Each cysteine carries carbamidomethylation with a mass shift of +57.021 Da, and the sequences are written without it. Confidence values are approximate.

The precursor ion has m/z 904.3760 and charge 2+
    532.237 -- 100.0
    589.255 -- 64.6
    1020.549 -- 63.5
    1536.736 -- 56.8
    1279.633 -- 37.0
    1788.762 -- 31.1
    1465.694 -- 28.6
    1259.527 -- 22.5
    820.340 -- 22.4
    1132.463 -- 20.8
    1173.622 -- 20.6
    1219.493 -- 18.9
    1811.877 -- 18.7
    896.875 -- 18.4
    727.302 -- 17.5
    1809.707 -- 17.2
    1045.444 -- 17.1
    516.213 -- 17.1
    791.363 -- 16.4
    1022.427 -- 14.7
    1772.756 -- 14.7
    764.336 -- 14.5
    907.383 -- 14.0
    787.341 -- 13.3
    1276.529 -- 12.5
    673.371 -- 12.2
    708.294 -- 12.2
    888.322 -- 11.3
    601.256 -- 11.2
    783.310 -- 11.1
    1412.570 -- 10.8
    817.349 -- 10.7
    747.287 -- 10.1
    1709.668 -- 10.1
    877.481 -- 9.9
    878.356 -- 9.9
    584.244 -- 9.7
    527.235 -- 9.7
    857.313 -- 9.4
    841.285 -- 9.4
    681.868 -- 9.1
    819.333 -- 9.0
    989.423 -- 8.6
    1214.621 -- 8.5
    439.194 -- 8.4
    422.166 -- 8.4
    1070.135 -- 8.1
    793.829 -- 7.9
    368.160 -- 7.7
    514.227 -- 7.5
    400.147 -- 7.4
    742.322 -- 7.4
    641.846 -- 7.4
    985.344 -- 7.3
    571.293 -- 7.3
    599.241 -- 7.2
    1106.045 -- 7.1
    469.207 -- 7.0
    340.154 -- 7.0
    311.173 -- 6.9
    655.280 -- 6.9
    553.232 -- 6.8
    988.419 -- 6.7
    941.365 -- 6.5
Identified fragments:
532.237	y_6
589.255	y_7 +G
820.340	y_10 +GSS
907.383	y_11 +S
514.227	b_6
601.256	b_7 +S
787.341	b_8 +W
988.419	b_10 +NS
1045.444	b_11 +G
1132.463	b_12 +S
1219.493	b_13 +S
1276.529	b_14 +G
368.160	b_4-H2O
439.194	b_5-H2O
1412.570	b_16-H2O
Call: NPSSAGSWNSGSSGPGSTGN
Confidence in the match: 0.90
Not ruled out: none close
Modified residues: none
Chemical formula: C71H106N24O32
Precursor error: -1.7 ppm
Intensity explained: 33%
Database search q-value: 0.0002
From protein: Fibrinogen alpha chain (FGA, P02671)
Position in protein: 288-307
Neutral mass: 1806.737 Da
Termini: one end was not made by the enzyme
Order taken from the database: N1-G6, P15-N20

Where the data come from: Sample: Homo sapiens. The sample was digested using trypsin. The instrument in this experiment was timsTOF Pro. Fragment m/z values are singly charged equivalents where a charge could be assigned, and as recorded otherwise.